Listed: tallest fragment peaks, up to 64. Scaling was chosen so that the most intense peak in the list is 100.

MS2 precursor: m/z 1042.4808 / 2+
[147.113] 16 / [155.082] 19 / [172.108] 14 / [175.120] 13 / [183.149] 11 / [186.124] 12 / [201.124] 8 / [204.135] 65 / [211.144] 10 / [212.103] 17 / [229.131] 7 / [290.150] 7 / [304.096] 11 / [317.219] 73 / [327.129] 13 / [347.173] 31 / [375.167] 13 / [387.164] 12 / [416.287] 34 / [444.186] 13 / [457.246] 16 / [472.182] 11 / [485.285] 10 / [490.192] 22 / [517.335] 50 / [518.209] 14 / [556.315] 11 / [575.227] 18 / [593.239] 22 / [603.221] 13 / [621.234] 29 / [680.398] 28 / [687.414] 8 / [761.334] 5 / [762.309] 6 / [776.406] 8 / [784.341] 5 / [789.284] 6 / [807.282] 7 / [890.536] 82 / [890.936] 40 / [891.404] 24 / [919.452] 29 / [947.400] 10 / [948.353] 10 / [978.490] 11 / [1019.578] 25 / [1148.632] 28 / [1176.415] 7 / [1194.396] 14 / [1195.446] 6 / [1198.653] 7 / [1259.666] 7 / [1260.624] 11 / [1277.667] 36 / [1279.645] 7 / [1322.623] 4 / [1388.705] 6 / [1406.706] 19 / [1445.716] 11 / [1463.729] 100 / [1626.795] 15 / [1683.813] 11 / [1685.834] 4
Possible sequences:
  MDGPGYGEEEEPLYTVLGK	99%
Formula: C92H138N20O33S; Calculated monoisotopic mass: 2082.9456 Da; Error: +0.7 ppm; Cleavages seen: 16 of 18; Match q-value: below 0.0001; Taxon: Mus musculus; Stretches of unproven order: M1-D2, P12-L13
Interpreted peaks:
y1 147.113
GP internal 155.082
PL-CO internal 183.149
y2-H2O 186.124
TV internal 201.124
y2 204.135
PL internal 211.144
GPG internal 212.103
b3 304.096
y3 317.219
DGPG internal 327.129
GPGY internal 375.167
y4 416.287
y5 517.335
a6 593.239
b6-H2O 603.221
b6 621.234
y6 680.398
b8-H2O 789.284
y8 890.536
y16^2+ 890.936
y17^2+ 919.452
y9 1019.578
y10 1148.632
b11-H2O 1176.415
y11 1277.667
y12-H2O 1388.705
y12 1406.706
y13-H2O 1445.716
y13 1463.729
y14 1626.795
y15 1683.813

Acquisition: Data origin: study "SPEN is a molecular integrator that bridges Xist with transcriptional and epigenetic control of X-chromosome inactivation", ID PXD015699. The sample originates from Mus musculus. Recorded for this sample: material: nuclear extract; extract: GFP-trap immunoprecipitate. Proteins were cut into peptides with trypsin. Note that the data were acquired on Q Exactive HF-X with HCD fragmentation.